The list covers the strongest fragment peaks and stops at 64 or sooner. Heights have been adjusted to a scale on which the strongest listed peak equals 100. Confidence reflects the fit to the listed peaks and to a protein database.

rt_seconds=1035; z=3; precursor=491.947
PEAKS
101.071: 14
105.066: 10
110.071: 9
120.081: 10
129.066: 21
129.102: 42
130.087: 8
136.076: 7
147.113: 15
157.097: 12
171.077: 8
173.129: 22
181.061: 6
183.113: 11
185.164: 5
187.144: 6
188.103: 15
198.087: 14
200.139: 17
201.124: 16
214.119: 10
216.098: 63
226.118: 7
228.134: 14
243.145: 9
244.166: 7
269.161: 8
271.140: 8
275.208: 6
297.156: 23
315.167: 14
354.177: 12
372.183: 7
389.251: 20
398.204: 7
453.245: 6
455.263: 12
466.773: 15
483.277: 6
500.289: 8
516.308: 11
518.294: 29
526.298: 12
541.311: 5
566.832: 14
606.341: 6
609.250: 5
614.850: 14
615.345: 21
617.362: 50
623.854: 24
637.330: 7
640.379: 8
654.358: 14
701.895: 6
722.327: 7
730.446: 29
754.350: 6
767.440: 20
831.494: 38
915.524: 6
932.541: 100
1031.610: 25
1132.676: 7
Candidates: {"AGVNTVTTLVENKK": "almost certain"}
Calculated monoisotopic mass: 1472.8199 Da
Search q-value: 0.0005
Protein match: Large ribosomal subunit protein eL8 (RPL7A, P62424)
Residues: 138-151
Species: Homo sapiens
Measured neutral mass: 1472.819 Da
Explained peaks:
ion	m/z
y8+	932.54
int. NT	216.10
y5+	617.36
y1-H2O+	129.10
y7+	831.49
y6+	730.45
y4+	518.29
y9+	1031.61
y11++	623.85
int. VNT-H2O	297.16
int. TV-CO	173.13
b2+	129.07
y11-NH3++	615.35
y3+	389.25
a3+	200.14
int. TV	201.12
y8++	466.77
int. NT-CO	188.10
y1+	147.11
int. VNT	315.17
b3+	228.13
y11-H2O++	614.85
a2+	101.07
y10++	566.83
int. NT-H2O	198.09
int. GV	157.10
int. TV-H2O	183.11
y9++	516.31
int. VN	214.12
int. NK	243.15
y1-NH3+	130.09
int. GVN	271.14
y13++	701.90
y2+	275.21

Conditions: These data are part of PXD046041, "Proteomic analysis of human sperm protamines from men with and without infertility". Organism of origin: Homo sapiens. Conditions of this sample: material: sperm; extract: acid-extracted protamines, gel bands of protamine 1 and 2. The digestion used trypsin. Instrument used: Orbitrap Fusion Lumos.